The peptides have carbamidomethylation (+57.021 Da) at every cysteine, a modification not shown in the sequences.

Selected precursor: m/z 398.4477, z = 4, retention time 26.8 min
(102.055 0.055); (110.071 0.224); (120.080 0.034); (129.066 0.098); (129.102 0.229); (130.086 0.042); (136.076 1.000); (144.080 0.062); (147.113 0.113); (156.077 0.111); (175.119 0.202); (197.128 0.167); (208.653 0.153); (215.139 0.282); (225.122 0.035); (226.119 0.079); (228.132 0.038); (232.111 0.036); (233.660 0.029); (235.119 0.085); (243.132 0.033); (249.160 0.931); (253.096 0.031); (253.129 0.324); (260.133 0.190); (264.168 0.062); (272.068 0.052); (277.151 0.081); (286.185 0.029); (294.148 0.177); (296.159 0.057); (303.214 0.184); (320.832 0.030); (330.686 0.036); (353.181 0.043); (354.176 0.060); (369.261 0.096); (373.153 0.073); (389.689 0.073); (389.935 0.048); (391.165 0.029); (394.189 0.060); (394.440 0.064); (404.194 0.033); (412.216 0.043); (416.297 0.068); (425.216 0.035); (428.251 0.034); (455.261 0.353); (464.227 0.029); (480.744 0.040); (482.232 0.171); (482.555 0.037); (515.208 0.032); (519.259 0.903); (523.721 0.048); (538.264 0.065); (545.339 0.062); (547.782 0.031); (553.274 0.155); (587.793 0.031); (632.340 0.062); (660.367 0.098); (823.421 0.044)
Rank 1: KQCVDHYN(+0.98)EIKR
Match probability: 99%
Modified residues: deamidation on N8
Calculated mass: 1589.7620 Da
Mass error: -0.2 ppm
Protein match: NADH dehydrogenase [ubiquinone] 1 alpha subcomplex subunit 10, mitochondrial (Ndufa10, Q99LC3)
Residues: 181-192
Residues the ladder does not order: K1-C3
Assignments: 102.055 = E immonium | 110.071 = H immonium | 120.080 = b2-H2O^2+ | 136.076 = Y immonium | 175.119 = y1 | 208.653 = y3^2+ | 264.168 = y4-H2O^2+ | 286.185 = y2-NH3 | 303.214 = y2 | 320.832 = y7^3+ | 330.686 = y5^2+ | 394.189 = precursor-NH3^4+ | 394.440 = precursor-NH3^4+ M+1 | 412.216 = y6^2+ | 416.297 = y3 | 480.744 = y7^2+ | 515.208 = b8-NH3^2+ | 523.721 = b8^2+ | 538.264 = y8^2+ | 545.339 = y4 | 587.793 = y9^2+ | 660.367 = y5 | 823.421 = y6

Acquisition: The sample derives from Mus musculus. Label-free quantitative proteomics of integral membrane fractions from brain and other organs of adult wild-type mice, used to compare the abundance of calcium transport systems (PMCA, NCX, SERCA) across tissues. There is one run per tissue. Conditions of this sample: genotype: wild type; material: heart; extract: integral membrane fraction (carbonate-extracted); time: adult. Proteolysis was carried out with trypsin.